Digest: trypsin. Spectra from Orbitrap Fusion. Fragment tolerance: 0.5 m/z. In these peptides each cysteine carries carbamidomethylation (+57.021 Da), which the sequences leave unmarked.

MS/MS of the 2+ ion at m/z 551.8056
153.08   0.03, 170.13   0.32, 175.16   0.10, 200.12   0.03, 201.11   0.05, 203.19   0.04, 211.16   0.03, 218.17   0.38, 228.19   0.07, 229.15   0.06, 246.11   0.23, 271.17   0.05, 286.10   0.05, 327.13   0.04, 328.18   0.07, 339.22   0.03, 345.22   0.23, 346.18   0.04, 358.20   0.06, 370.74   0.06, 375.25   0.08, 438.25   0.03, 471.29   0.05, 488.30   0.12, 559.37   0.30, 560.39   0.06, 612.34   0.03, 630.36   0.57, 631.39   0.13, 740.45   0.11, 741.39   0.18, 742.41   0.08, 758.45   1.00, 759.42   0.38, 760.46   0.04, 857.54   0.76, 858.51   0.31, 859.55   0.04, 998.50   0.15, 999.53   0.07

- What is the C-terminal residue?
  R = arginine.

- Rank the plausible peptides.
  NMVQAAISLR
Confidence: secure, 99%

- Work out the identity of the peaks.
  y1 (175.16), a2 (218.17), b2-H2O (228.19), b2 (246.11), b3-H2O (327.13), b3-NH3 (328.18), b3 (345.22), y3-NH3 (358.20), y7-H2O²⁺ (370.74), y3 (375.25), y4-NH3 (471.29), y4 (488.30), y5 (559.37), y5 iso1 (560.39), y6-H2O (612.34), y6 (630.36), y6 iso1 (631.39), y7-H2O (740.45), y7-NH3 (741.39), y7-NH3 iso1 (742.41), y7 (758.45), y7 iso1 (759.42), y8 (857.54), y8 iso1 (858.51)

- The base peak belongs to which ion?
  The ion at m/z 758.45 is y7, corresponding to the last 7 residues (QAAISLR), charge 1+.